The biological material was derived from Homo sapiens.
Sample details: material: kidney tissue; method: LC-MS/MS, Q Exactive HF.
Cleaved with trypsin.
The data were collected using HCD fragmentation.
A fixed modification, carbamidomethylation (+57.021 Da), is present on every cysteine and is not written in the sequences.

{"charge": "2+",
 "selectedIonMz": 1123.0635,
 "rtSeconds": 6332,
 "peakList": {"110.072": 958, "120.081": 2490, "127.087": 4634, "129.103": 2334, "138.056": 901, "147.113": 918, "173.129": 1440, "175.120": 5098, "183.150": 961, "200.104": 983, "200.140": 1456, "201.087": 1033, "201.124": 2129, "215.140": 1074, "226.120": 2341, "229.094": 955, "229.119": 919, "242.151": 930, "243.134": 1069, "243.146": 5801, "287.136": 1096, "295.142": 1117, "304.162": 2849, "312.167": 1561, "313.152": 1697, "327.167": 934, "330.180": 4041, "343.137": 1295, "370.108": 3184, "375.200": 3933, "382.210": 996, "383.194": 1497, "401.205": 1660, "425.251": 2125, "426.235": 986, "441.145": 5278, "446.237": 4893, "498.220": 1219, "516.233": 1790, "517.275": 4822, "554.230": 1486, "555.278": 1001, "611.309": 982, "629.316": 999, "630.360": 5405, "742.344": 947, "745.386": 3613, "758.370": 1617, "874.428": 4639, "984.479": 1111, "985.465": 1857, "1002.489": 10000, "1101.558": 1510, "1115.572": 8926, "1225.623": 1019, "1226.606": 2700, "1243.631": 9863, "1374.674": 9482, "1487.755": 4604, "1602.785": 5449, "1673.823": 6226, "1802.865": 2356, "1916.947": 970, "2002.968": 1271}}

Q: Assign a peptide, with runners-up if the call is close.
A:
#1 [Carbamyl]-AKSLEADLMQLQEDLAAAER [near certain, 99%]

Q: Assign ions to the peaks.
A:
y1	175.120
y2	304.162
y3	375.200
y4	446.237
y5	517.275
y6	630.360
y7	745.386
y8	874.428
y10	1115.572
y12	1374.674
y13	1487.755
y14	1602.785
y15	1673.823
y16	1802.865
y18	2002.968
b2	243.146
b3	330.180
b7	758.370
b9	1002.489
b11	1243.631
y2-NH3	287.136
b2-NH3	226.120
b3-H2O	312.167
b3-NH3	313.152
b4-H2O	425.251
b4-NH3	426.235
b5-NH3	555.278
b9-H2O	984.479
b9-NH3	985.465
b11-H2O	1225.623
b11-NH3	1226.606
int(SL-CO)	173.129
int(EA)	201.087
int(SL)	201.124
int(LE-CO)	215.140
int(DL)	229.119
int(QL)	242.151
int(LE)	243.134
int(SLEA)	401.205

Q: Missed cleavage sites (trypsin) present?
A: The chain stayed uncut after K2, which makes 1.

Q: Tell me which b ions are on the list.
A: b2, b3, b7, b9 and b11.